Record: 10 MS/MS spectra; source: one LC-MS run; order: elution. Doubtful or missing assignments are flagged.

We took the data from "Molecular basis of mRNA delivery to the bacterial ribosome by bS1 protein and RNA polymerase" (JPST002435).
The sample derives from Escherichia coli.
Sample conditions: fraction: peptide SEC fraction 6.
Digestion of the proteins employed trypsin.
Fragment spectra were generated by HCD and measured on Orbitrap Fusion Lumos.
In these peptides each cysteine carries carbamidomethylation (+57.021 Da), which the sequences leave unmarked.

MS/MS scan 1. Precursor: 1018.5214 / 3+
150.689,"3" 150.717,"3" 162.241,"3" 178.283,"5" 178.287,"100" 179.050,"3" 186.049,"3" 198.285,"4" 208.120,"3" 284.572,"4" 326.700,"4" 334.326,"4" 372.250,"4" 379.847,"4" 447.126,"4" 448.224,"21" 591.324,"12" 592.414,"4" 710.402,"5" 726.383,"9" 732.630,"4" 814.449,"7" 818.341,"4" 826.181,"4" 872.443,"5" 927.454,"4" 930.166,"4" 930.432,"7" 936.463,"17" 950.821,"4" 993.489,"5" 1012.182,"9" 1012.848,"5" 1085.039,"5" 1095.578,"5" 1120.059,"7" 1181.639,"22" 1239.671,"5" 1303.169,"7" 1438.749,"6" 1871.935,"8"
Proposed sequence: no confident match

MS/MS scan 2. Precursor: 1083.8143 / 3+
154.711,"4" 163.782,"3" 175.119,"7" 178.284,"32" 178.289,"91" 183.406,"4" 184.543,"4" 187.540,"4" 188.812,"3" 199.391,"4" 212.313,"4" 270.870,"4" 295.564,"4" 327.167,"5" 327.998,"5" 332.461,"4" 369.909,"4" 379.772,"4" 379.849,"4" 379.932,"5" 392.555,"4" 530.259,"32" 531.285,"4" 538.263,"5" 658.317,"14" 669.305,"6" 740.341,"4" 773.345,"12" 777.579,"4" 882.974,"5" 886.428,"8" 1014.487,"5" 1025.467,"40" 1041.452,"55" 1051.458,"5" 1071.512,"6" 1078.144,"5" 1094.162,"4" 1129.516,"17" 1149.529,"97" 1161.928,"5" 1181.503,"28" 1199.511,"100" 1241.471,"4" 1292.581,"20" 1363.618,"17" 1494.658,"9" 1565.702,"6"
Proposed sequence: unidentified

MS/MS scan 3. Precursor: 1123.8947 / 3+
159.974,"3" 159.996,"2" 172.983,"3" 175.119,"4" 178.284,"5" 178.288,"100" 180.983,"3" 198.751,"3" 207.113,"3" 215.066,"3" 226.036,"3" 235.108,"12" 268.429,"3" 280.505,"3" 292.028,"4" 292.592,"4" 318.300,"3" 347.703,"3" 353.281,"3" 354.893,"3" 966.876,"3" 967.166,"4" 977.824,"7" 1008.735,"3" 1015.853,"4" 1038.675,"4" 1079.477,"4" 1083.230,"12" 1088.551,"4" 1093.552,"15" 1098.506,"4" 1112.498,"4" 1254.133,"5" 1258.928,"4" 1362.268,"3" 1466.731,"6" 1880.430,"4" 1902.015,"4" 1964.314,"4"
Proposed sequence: none found

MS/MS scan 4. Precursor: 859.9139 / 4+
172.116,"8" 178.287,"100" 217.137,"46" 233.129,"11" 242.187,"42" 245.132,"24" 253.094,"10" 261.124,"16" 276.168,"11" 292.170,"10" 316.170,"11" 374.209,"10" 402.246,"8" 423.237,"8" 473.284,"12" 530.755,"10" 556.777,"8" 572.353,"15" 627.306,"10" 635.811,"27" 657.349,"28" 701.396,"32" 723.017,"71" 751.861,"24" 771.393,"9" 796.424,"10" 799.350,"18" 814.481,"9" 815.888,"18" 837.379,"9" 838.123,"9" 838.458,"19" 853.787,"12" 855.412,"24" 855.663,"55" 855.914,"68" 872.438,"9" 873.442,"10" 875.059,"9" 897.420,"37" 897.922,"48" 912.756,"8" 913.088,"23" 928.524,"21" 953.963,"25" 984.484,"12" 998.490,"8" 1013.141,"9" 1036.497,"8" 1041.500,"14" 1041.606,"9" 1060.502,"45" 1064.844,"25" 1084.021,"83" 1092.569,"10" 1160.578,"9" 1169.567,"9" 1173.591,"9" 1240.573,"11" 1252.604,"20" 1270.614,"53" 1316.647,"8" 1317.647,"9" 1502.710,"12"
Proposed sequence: DHTSDQLHAEFDGKENEELEALNIEVAVAGR
Match confidence: 90%
Mods: none
Precursor mass error: +2.5 ppm
Matched peaks:
ion	m/z
b2	253.09
y4	402.25
y5	473.28
y6	572.35
y7	701.40
b21+++	799.35
y8	814.48
p-H2O++++	855.41
p-NH3++++	855.66
p-NH3++++ isotope	855.91
b23+++	875.06
b24+++	912.76
b24+++ isotope	913.09
y9	928.52
y10	1041.61

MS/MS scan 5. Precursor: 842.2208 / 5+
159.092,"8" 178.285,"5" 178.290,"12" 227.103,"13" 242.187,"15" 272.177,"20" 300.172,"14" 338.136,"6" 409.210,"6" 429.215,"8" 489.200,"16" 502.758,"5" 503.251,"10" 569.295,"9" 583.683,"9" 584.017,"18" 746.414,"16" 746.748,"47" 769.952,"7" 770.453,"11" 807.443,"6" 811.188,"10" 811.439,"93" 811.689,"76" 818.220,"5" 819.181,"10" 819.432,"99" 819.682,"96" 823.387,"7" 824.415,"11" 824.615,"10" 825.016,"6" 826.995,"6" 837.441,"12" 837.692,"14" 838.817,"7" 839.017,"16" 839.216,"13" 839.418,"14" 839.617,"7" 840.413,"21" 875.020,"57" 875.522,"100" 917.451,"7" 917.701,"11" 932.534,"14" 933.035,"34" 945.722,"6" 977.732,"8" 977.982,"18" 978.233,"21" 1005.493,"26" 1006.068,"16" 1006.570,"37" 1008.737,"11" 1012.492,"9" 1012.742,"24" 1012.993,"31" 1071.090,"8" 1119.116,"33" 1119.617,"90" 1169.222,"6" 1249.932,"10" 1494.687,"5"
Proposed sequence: no peptide assigned

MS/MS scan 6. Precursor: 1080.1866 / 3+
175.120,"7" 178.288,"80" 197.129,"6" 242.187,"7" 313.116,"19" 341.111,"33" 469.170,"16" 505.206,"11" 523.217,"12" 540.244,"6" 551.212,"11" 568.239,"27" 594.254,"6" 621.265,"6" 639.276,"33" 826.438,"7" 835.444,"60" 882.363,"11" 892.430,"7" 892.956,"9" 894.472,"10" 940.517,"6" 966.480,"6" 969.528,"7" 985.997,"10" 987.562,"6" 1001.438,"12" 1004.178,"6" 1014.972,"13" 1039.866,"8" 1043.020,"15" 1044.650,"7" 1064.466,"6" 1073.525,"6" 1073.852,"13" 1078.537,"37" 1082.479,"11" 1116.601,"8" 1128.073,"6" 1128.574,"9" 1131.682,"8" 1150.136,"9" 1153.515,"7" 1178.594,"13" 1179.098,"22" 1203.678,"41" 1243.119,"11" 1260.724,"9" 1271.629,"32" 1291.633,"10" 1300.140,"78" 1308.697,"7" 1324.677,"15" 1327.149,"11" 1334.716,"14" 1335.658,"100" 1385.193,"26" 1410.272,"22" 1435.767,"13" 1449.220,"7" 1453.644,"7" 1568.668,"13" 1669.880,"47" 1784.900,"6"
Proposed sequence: none found

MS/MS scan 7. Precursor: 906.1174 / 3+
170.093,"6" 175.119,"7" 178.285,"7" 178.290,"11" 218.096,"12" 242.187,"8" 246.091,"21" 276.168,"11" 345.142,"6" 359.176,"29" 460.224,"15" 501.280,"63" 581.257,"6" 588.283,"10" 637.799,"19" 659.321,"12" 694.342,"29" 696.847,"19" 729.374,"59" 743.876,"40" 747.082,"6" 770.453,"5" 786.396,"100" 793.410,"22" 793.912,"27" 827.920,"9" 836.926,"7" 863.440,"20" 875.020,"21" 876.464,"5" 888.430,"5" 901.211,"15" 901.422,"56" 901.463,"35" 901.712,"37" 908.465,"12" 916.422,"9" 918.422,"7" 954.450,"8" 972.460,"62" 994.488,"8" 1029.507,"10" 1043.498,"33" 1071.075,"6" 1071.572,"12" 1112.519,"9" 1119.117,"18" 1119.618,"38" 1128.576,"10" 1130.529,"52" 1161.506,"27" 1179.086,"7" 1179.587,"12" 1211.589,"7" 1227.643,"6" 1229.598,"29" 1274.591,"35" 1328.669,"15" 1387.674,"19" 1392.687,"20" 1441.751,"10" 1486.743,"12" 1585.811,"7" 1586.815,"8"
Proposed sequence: ETRESIAMYHLRVPQTEEELER
Match confidence: 50%
Matched peaks:
ion	m/z
y1	175.12
b13++	793.91
b8-NH3	901.42
b8	918.42
y9-H2O	1112.52
y9	1130.53
y10-H2O	1211.59
y10	1229.60
b13	1586.82

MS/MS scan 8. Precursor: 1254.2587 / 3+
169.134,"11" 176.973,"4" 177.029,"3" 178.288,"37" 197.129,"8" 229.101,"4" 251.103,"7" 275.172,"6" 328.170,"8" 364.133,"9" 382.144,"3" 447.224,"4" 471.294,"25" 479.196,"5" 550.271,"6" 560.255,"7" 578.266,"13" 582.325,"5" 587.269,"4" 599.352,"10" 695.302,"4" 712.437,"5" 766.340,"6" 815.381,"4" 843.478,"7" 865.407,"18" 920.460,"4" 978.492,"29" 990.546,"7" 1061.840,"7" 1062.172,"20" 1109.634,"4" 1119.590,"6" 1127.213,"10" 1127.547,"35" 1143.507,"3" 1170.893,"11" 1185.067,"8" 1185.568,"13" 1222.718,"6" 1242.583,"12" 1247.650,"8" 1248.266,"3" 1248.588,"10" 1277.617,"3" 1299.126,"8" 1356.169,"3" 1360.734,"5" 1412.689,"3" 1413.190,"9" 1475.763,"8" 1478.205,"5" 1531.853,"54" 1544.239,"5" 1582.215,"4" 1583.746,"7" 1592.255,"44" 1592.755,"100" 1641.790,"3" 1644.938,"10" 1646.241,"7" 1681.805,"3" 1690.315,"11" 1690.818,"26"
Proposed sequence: no reliable match

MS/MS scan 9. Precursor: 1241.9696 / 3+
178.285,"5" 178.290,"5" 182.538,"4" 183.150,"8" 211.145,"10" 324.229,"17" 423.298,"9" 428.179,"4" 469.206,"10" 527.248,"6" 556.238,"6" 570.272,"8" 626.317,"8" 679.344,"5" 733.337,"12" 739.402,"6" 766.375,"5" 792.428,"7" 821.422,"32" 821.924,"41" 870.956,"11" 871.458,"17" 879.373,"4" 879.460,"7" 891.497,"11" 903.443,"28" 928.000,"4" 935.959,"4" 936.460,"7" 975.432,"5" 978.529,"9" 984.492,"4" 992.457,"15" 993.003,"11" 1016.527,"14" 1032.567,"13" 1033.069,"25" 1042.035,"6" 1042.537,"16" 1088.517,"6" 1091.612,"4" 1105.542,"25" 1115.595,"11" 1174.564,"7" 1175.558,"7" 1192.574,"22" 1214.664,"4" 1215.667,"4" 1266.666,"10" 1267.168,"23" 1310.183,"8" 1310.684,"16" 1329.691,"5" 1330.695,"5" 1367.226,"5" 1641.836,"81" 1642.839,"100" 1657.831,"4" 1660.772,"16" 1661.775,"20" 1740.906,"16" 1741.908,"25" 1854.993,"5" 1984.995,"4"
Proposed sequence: ALMM(ox)STNNILSPANGEPIIVPSQDVVLGLYYMTR
Match confidence: 55%
Other contenders: ALM(ox)MSTNNILSPANGEPIIVPSQDVVLGLYYMTR, probability 35%
Matched peaks, taking the likeliest candidate:
ion	m/z
internal-PI-CO	183.15
internal-PI	211.15
internal-PII	324.23
internal-PIIV	423.30
internal-PSQD	428.18
internal-PANGE	469.21
internal-PSQDV	527.25
y4	570.27
internal-PSQDVV	626.32
y5	733.34
y14++	821.42
y14++ isotope	821.92
y15++	870.96
y15++ isotope	871.46
b8	879.37
y7	903.44
b9-NH3	975.43
b9	992.46
y8	1016.53
y18++	1032.57
y18++ isotope	1033.07
b10-NH3	1088.52
b10	1105.54
y9	1115.60
b11-H2O	1174.56
b11-NH3	1175.56
b11	1192.57
y10	1214.66
y10 isotope	1215.67
y23++	1266.67
y23++ isotope	1267.17
y24++	1310.18
y24++ isotope	1310.68
y11	1329.69
y11 isotope	1330.70
y14	1641.84
y14 isotope	1642.84
b16	1660.77
b16 isotope	1661.78
y15	1740.91
y15 isotope	1741.91

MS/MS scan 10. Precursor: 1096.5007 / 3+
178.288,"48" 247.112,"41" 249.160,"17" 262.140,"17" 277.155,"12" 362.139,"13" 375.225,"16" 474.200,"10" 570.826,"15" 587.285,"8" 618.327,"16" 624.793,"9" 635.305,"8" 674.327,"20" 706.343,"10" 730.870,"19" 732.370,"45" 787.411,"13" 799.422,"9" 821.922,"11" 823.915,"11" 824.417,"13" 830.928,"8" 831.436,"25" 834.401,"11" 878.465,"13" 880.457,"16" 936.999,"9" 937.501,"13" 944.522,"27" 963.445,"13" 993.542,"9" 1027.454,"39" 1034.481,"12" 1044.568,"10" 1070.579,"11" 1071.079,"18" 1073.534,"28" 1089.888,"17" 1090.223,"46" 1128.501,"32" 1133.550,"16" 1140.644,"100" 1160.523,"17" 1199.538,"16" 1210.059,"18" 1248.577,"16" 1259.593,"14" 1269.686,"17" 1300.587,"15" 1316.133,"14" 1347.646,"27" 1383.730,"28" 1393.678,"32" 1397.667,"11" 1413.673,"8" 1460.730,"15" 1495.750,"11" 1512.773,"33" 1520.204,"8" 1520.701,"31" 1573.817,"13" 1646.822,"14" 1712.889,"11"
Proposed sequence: MNM(ox)AFYGKWFACLWLATSCVQAASTDNK
Match confidence: 55%
Matched peaks:
ion	m/z
y6	635.31
y7	706.34
y8	834.40
y22-H2O++	1248.58
Looks chimeric with: YIEASAAQEAVDVLLSLENEPVLVNGWIDK (3+, m/z 1095.91): y2 262.14, b2 277.16, y3 375.23, y5 618.33, y6 732.37, y7 831.44, y8 944.52, b9 963.45, b10 1034.48, b11 1133.55, y10 1140.64, y11 1269.69, b13 1347.65, y12 1383.73, b14 1460.73, y13 1512.77, b15 1573.82, y15 1712.89